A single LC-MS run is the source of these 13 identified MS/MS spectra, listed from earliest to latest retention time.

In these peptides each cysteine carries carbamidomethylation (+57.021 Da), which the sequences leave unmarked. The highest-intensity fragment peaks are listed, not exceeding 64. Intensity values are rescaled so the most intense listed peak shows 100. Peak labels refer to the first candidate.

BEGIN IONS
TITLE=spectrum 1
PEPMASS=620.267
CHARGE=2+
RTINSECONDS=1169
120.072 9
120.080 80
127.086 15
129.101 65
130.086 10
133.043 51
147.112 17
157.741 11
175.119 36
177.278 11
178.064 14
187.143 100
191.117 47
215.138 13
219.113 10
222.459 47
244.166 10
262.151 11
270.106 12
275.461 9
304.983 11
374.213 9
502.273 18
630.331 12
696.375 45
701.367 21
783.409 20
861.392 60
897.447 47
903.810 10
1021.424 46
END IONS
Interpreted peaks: 175.119 (y1 +R), 374.213 (y3 +AQ), 502.273 (y4 +Q), 630.331 (y5 +Q), 701.367 (y6 +A), 861.392 (y7 +C), 1021.424 (y8 +C), 219.113 (b2 +AF), 191.117 (a2), 120.080 (imm. F), 133.043 (imm. C(cam))
Match: AFCCAQQAQR
P(correct): 0.99

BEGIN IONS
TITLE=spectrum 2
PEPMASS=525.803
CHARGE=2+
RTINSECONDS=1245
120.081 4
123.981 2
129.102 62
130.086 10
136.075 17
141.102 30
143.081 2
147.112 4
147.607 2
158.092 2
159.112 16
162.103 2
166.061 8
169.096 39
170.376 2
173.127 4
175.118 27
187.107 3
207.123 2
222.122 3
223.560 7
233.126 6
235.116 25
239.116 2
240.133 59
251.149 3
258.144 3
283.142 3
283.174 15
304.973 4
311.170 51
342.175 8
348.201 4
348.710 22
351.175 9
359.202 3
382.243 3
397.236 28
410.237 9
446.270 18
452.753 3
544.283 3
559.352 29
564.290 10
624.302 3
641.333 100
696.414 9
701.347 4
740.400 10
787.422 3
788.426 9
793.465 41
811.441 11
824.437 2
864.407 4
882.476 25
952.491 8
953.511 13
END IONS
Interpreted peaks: 175.118 (y1 +R), 446.270 (y4 +SAL), 559.352 (y5 +I), 696.414 (y6 +H), 348.710 (y6++), 793.465 (y7 +P), 397.236 (y7++), 258.144 (b2 +KE), 158.092 (y1-NH3), 452.753 (y8-H2O++), 240.133 (b2-H2O), 348.201 (internal-PHI)
Match: KEPHISALR
P(correct): 0.99

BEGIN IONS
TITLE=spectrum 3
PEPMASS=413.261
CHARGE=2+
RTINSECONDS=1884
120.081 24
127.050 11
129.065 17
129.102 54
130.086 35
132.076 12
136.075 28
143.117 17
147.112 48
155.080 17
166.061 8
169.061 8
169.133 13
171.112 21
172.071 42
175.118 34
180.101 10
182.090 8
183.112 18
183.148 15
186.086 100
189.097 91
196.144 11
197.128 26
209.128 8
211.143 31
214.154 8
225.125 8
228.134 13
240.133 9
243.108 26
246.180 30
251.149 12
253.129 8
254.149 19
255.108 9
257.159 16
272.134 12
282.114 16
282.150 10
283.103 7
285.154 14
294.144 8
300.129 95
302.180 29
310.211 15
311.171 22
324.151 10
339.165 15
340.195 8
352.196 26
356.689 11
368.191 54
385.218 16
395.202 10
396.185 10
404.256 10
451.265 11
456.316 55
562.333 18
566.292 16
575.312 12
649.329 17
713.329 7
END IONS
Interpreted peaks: 147.112 (y1 +K), 246.180 (y2 +V), 456.316 (y4 +PL), 129.102 (y1-H2O), 130.086 (y1-NH3), 182.090 (b2-H2O), 253.129 (b3-H2O), 352.196 (b4-H2O), 562.333 (b6-H2O), 404.256 (prec-H2O++)
Match: QAAVPLVK
P(correct): 0.90

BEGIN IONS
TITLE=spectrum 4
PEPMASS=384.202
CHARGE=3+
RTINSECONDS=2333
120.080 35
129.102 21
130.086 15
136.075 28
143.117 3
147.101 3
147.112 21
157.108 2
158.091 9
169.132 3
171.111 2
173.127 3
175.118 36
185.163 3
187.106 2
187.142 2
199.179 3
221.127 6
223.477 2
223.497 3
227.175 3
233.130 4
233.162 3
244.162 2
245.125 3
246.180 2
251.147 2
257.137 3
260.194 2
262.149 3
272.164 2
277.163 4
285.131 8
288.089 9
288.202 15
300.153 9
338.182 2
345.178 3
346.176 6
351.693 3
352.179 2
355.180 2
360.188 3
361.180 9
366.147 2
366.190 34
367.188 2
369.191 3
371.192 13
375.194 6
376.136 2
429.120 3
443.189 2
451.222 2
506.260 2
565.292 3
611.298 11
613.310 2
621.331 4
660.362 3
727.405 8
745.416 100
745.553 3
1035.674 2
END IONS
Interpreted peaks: 147.112 (y1 +K), 246.180 (y2 +V), 157.108 (b2++ +RR), 251.147 (b4++ +TS), 360.188 (b6++ +MS), 129.102 (y1-H2O), 130.086 (y1-NH3)
Match: RRTSMSEGVK
P(correct): 0.90

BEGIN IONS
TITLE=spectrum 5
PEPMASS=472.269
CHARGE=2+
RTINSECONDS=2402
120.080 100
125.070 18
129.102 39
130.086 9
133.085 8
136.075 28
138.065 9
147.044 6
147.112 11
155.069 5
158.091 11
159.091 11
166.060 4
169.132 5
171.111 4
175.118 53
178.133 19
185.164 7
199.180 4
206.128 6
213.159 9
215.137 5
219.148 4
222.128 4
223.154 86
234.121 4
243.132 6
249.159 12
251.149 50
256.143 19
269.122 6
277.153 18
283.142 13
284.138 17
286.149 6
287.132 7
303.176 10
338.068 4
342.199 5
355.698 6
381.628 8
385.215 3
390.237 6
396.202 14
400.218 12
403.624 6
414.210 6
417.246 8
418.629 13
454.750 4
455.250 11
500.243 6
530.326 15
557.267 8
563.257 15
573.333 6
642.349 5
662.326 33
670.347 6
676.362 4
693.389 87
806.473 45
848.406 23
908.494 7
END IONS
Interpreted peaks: 175.118 (y1 +R), 417.246 (y3 +LE), 530.326 (y4 +I), 693.389 (y5 +Y), 806.473 (y6 +L), 251.149 (b2 +HL), 414.210 (b3 +Y), 385.215 (b6++ +ILE), 158.091 (y1-NH3), 286.149 (y2-H2O), 287.132 (y2-NH3), 400.218 (y3-NH3), 676.362 (y5-NH3), 396.202 (b3-H2O), 223.154 (a2), 215.137 (internal-LE-CO), 243.132 (internal-LE), 249.159 (internal-LY-CO), 277.153 (internal-LY), 390.237 (internal-LYI), 136.075 (imm. Y)
Match: HLYILER
P(correct): 0.99

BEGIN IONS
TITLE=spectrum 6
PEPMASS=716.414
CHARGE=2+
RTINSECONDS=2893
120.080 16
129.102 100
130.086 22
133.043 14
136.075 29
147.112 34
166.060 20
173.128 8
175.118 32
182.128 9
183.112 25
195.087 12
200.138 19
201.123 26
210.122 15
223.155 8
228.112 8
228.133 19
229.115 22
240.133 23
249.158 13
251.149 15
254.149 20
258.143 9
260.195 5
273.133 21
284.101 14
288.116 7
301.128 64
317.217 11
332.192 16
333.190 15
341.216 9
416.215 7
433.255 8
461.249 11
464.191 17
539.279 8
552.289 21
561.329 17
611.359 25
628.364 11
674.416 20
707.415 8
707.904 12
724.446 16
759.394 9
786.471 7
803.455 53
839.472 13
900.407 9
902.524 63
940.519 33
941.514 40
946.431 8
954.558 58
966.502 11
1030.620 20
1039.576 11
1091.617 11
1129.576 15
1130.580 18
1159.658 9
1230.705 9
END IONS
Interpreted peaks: 147.112 (y1 +K), 260.195 (y2 +L), 317.217 (y3 +G), 786.471 (y7), 954.558 (y9 +PA), 1091.617 (y10 +H), 228.133 (b2 +QV), 341.216 (b3 +I), 129.102 (y1-H2O), 130.086 (y1-NH3), 210.122 (b2-H2O), 461.249 (b4-NH3), 200.138 (a2), 707.415 (prec-H2O++), 707.904 (prec-NH3++), 539.279 (internal-PALQE)
Match: QVIHPALQEVGLK
P(correct): 0.95
Likely interfering peptide: KPTDGASSSNCVTDISHLVR, charge 3, m/z 715.35; its peaks: 175.118 (y1), 611.359 (y5), 724.446 (y6), 839.472 (y7), 940.519 (y8)

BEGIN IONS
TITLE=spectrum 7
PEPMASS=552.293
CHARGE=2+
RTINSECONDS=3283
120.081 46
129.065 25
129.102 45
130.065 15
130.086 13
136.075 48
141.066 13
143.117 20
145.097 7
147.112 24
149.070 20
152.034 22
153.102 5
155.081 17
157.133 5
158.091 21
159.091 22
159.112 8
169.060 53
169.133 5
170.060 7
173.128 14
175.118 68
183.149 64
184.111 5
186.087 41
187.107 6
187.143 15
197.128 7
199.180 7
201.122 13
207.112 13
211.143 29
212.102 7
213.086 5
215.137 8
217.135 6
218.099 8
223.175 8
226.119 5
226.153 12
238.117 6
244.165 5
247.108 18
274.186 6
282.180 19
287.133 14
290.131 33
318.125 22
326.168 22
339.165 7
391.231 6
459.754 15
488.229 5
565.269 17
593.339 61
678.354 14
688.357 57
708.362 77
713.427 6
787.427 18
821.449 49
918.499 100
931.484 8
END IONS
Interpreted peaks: 175.118 (y1 +R), 593.339 (y5), 708.362 (y6 +D), 821.449 (y7 +L), 918.499 (y8 +P), 459.754 (y8++), 186.087 (b2 +GQ), 169.060 (b2-NH3), 158.091 (a2), 326.168 (internal-PLD), 120.081 (imm. F)
Match: GQPLDGTFLR
P(correct): 0.99

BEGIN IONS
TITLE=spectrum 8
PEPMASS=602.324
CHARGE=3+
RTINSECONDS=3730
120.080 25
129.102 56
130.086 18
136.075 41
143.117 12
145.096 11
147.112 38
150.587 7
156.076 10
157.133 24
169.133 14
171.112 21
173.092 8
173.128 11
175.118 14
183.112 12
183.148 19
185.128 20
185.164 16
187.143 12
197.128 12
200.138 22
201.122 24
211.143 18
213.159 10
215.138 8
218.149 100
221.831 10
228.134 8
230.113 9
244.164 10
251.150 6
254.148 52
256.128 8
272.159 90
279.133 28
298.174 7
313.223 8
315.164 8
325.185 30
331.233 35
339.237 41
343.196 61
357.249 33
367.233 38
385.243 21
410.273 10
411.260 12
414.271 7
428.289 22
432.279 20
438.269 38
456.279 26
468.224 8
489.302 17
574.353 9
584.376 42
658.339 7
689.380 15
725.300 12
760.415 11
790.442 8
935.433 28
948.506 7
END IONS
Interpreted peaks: 147.112 (y1 +K), 574.353 (y6), 689.380 (y7 +D), 760.415 (y8 +A), 173.092 (b2 +AT), 129.102 (y1-H2O), 130.086 (y1-NH3), 256.128 (b3-H2O), 145.096 (a2)
Match: ATTVNIGSISTADGSALVK
P(correct): 0.90

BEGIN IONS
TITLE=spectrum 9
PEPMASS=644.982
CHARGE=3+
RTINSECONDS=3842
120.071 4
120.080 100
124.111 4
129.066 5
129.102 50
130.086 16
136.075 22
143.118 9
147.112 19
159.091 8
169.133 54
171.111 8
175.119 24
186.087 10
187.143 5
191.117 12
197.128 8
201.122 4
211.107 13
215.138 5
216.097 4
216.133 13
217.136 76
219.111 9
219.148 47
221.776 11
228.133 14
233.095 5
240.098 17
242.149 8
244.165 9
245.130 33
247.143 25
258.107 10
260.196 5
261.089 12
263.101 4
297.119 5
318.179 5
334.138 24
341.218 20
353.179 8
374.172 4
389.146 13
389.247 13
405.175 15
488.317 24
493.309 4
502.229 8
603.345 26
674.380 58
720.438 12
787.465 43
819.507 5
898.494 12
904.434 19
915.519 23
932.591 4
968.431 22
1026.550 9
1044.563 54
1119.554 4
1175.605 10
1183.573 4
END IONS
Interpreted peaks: 147.112 (y1 +K), 260.196 (y2 +L), 968.431 (y8), 247.143 (b2 +VF), 318.179 (b3 +A), 129.102 (y1-H2O), 130.086 (y1-NH3), 904.434 (y8-CH4SO), 219.148 (a2), 334.138 (internal-AFD), 405.175 (internal-AFDA), 120.080 (imm. F), 136.075 (imm. Y)
Match: VFAFDAVSKPGM[+15.9949]DYELK
P(correct): 0.90
Likely interfering peptide: IMEQLADVTLR, charge 2, m/z 644.85; its peaks: 175.119 (y1), 245.130 (b2), 374.172 (b3), 389.247 (y3), 488.317 (y4), 502.229 (b4), 603.345 (y5), 674.380 (y6), 787.465 (y7), 915.519 (y8), 1044.563 (y9), 1175.605 (y10)

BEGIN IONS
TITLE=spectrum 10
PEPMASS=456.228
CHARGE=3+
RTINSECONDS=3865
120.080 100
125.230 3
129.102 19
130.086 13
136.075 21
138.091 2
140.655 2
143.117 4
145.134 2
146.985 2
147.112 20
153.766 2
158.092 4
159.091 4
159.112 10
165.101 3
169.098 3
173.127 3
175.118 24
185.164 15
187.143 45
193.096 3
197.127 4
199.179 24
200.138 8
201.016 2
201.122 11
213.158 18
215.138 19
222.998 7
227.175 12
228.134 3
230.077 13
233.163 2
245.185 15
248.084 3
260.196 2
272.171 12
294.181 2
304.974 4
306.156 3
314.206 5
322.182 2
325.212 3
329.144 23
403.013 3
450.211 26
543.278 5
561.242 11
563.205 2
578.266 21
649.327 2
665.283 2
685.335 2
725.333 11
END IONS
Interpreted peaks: 175.118 (y1 +R), 306.156 (y2 +M), 450.211 (y4 +GS), 578.266 (y5 +Q), 725.333 (y6 +F), 215.138 (b2 +TI), 314.206 (b3 +V), 543.278 (b5 +ND), 158.092 (y1-NH3), 561.242 (y5-NH3), 197.127 (b2-H2O), 187.143 (a2), 185.164 (internal-IV-CO), 213.158 (internal-IV), 230.077 (internal-ND), 329.144 (internal-VND), 120.080 (imm. F)
Match: TIVNDVFQGSMR
P(correct): 0.99

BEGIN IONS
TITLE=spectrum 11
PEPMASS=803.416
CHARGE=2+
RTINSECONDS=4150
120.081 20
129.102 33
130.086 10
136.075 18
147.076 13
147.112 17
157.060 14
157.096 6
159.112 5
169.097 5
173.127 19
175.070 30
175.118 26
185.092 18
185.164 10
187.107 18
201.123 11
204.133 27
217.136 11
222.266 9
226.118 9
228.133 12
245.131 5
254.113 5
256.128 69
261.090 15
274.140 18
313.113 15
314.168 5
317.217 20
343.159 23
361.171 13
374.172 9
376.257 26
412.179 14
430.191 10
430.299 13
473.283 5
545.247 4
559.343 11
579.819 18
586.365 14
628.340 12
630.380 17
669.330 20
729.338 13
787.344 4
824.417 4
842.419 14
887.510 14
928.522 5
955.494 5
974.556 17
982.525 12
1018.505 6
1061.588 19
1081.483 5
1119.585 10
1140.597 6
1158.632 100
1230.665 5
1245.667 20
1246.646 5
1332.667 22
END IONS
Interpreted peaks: 175.118 (y1 +R), 669.330 (y6), 982.525 (y9 +SLL), 1119.585 (y10 +H), 261.090 (b2 +ME), 374.172 (b3 +L)
Match: MELLHSLLPQGPDR
P(correct): 0.90

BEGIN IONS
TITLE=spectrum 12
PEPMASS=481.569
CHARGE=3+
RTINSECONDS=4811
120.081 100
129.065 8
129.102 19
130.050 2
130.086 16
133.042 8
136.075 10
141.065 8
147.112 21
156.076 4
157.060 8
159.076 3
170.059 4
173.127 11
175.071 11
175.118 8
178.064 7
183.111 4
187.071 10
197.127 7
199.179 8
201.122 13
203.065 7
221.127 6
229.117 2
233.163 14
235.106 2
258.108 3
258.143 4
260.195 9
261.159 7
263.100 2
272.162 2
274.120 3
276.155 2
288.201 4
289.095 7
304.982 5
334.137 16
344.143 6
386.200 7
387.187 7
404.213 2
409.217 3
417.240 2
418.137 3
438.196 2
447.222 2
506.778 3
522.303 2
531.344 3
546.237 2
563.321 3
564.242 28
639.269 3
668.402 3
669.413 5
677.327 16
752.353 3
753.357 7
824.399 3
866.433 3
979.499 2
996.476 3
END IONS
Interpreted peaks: 147.112 (y1 +K), 276.155 (y2 +E), 404.213 (y3 +Q), 564.242 (y4 +C), 677.327 (y5 +L), 824.399 (y6 +F), 996.476 (y8 +AT), 187.071 (b2 +AD), 334.137 (b3 +F), 447.222 (b4 +I), 129.102 (y1-H2O), 130.086 (y1-NH3), 258.143 (y2-H2O), 386.200 (y3-H2O), 387.187 (y3-NH3), 546.237 (y4-H2O), 159.076 (a2), 233.163 (internal-FI-CO), 235.106 (internal-DF-CO), 258.108 (internal-QE), 261.159 (internal-FI), 263.100 (internal-DF), 274.120 (internal-LC), 289.095 (internal-CQ), 418.137 (internal-CQE), 120.081 (imm. F), 133.042 (imm. C(cam))
Match: ADFIATFLCQEK
P(correct): 0.99

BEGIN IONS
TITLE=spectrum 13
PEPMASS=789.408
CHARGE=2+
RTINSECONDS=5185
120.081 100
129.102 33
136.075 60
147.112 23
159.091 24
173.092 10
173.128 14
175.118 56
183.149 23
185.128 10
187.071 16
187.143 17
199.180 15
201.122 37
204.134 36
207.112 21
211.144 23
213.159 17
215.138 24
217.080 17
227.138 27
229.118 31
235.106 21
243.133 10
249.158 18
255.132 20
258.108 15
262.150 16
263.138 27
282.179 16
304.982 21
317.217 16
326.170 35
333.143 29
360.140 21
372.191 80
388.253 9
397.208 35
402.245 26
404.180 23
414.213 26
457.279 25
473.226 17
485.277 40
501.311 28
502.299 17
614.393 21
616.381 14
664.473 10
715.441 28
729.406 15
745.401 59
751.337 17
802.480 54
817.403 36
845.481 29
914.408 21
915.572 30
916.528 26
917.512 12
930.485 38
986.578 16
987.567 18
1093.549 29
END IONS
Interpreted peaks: 147.112 (y1 +K), 204.134 (y2 +G), 317.217 (y3 +L), 388.253 (y4 +A), 502.299 (y5 +N), 817.403 (y8 +DEA), 930.485 (y9 +L), 1093.549 (y10 +Y), 372.191 (b3 +[-17.0265]-QFL), 485.277 (b4 +L), 129.102 (y1-H2O), 457.279 (a4), 120.081 (imm. F), 136.075 (imm. Y)
Match: [-17.0265]-QFLLYLDEANALGK
P(correct): 0.99
Likely interfering peptide: KPLVIIAEDVDGEALSTLVLNR, charge 3, m/z 789.11; its peaks: 175.118 (y1), 402.245 (y3), 501.311 (y4), 614.393 (y5), 664.473 (b6), 715.441 (y6), 802.480 (y7)

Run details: Sample origin: Mus musculus. Sample details: material: male germ cells; fraction: fraction 3. The peptides result from digestion with trypsin. Spectra were acquired by HCD fragmentation; the instrument was Q Exactive HF.